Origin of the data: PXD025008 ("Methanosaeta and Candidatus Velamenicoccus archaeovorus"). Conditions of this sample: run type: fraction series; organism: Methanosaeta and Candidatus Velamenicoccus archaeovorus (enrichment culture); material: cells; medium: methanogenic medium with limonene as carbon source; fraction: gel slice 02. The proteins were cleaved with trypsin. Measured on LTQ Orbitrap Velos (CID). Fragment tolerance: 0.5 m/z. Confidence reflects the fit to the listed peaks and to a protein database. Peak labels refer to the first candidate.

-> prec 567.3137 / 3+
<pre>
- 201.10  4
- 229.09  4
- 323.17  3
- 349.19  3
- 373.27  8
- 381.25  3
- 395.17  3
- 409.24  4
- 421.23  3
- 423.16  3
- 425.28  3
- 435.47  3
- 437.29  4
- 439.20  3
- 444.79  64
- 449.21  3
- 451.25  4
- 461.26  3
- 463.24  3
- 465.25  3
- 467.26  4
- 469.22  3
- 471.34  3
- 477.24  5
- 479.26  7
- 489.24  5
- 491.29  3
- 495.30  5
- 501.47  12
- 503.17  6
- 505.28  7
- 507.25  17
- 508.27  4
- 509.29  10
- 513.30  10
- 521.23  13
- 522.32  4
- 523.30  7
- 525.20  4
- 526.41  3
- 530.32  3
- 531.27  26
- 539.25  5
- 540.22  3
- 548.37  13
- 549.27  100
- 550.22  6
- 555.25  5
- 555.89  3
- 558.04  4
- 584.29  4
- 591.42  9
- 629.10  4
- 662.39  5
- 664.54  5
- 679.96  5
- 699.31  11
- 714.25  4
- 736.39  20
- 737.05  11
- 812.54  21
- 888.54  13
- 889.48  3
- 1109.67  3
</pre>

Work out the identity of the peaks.
373.27 y3 | 591.42 y5 | 662.39 y6 | 888.54 y8 | 444.79 y8++ | 501.47 y9++ | 558.04 y10++ | 679.96 y12++ | 736.39 y13++ | 229.09 b2 | 699.31 b6 | 812.54 b7 | 1109.67 b10 | 664.54 b12++ | 201.10 a2 | 549.27 y10-H2O++ or y10-NH3++ | 889.48 y8 isotope

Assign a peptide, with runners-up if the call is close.
1. DILDEILPEAFAVVR: 0.99

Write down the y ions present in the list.
y3, y5, y6, y8, y9, y10, y12 and y13.

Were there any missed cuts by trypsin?
None present.

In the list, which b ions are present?
b2, b6, b7, b10 and b12.